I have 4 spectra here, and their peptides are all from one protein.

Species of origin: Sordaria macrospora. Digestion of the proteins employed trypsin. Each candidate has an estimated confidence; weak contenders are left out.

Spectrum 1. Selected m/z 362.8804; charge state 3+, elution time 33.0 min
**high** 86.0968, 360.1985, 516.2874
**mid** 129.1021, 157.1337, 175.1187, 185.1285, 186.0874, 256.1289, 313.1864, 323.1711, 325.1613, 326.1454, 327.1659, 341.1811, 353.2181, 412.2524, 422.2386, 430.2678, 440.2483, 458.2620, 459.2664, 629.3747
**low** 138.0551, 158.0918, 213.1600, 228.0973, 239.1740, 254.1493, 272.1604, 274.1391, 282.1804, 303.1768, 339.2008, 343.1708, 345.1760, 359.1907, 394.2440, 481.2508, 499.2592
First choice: LASSVLGVGQR
Conf.: 0.99
Fragment ions: 86.0968 is immonium L/I | 157.1337 is a2 | 158.0918 is y1-17 | 175.1187 is y1 | 185.1285 is b2 | 186.0874 is internal-GQ | 213.1600 is internal-VL | 254.1493 is b3-18 | 256.1289 is internal-SSV-18 | 272.1604 is b3 | 274.1391 is internal-SSV | 303.1768 is y2 | 341.1811 is b4-18 | 343.1708 is y3-17 | 345.1760 is internal-ASSV | 359.1907 is b4 | 360.1985 is y3 | 430.2678 is a5 | 440.2483 is b5-18 | 458.2620 is b5 | 459.2664 is y4 | 499.2592 is y5-17 | 516.2874 is y5 | 629.3747 is y6

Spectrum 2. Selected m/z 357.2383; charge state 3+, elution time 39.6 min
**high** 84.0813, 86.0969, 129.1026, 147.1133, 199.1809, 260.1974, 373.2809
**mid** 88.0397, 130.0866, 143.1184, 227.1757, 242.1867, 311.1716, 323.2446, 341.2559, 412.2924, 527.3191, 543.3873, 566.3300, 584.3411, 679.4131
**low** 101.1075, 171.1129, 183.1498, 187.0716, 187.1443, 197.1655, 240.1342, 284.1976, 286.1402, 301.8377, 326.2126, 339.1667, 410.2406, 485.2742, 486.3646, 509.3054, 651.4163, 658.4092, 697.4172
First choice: KLVADGLIIK
Conf.: 0.99
Fragment ions: 84.0813 is immonium K-17 | 86.0969 is immonium L/I | 88.0397 is immonium D | 101.1075 is a1 | 129.1026 is y1-18 | 130.0866 is y1-17 | 143.1184 is internal-VA-28 | 147.1133 is y1 | 171.1129 is internal-VA | 187.0716 is internal-AD | 187.1443 is y3(2+) | 199.1809 is internal-LI-28 | 227.1757 is internal-LI | 242.1867 is b2 | 260.1974 is y2 | 284.1976 is internal-LVA | 286.1402 is internal-VAD | 323.2446 is b3-18 | 341.2559 is b3 | 373.2809 is y3 | 412.2924 is b4 | 486.3646 is y4 | 509.3054 is b5-18 | 527.3191 is b5 | 543.3873 is y5 | 566.3300 is b6-18 | 584.3411 is b6 | 658.4092 is y6 | 679.4131 is b7-18

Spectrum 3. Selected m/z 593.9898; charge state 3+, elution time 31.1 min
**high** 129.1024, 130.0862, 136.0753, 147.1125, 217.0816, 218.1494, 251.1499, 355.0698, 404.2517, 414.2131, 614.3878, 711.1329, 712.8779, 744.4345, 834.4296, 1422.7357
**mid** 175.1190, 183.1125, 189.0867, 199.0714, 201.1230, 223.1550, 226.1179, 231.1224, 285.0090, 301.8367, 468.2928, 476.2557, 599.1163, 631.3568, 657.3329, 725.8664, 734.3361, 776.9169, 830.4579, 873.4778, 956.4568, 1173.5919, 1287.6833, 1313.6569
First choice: IDKHLYHELYHLAK
Conf.: 0.99
Fragment ions: 129.1024 is y1-18 | 130.0862 is y1-17 | 136.0753 is immonium Y | 147.1125 is y1 | 201.1230 is a2 | 218.1494 is y2 | 414.2131 is internal-HLY | 468.2928 is y4 | 476.2557 is b4-18 | 631.3568 is y5 | 744.4345 is y6 | 873.4778 is y7 | 1173.5919 is y9
Probable co-eluting peptide: KSM[+15.9949]ELESESEPISLGK, 3+, precursor 593.96. Ions: 404.2517 is y4 | 614.3878 is y6 | 734.3361 is b6 | 830.4579 is y8

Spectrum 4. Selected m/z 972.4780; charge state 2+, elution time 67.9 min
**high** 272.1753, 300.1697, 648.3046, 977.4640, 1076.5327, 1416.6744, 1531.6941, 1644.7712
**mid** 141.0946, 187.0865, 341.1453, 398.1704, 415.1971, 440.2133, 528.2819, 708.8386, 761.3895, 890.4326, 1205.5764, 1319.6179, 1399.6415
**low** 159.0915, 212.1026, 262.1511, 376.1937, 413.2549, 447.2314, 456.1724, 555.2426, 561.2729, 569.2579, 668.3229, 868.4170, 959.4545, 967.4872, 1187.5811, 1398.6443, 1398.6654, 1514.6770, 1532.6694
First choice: IWLDPNEVSEISNANSR
Conf.: 0.99
Fragment ions: 159.0915 is immonium W | 212.1026 is internal-PN | 262.1511 is y2 | 272.1753 is a2 | 300.1697 is b2 | 341.1453 is internal-PNE | 376.1937 is y3 | 413.2549 is b3 | 415.1971 is internal-WLD | 440.2133 is internal-LDPN | 447.2314 is y4 | 456.1724 is internal-DPNE | 528.2819 is b4 | 561.2729 is y5 | 648.3046 is y6 | 708.8386 is y13(2+) | 761.3895 is y7 | 868.4170 is b7 | 890.4326 is y8 | 959.4545 is y9-18 | 967.4872 is b8 | 977.4640 is y9 | 1076.5327 is y10 | 1205.5764 is y11 | 1319.6179 is y12 | 1398.6654 is y13-18 | 1399.6415 is y13-17 | 1416.6744 is y13 | 1514.6770 is y14-17 | 1531.6941 is y14 | 1644.7712 is y15

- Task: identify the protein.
  Ribosomal protein L19 (SMACR_12706, A0A8S8ZZE1).

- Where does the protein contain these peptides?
  LASSVLGVGQR (10-20), IWLDPNEVSEISNANSR (22-38), KLVADGLIIK (43-52), IDKHLYHELYHLAK (115-128).

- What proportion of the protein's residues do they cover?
  52/192 residues (27%).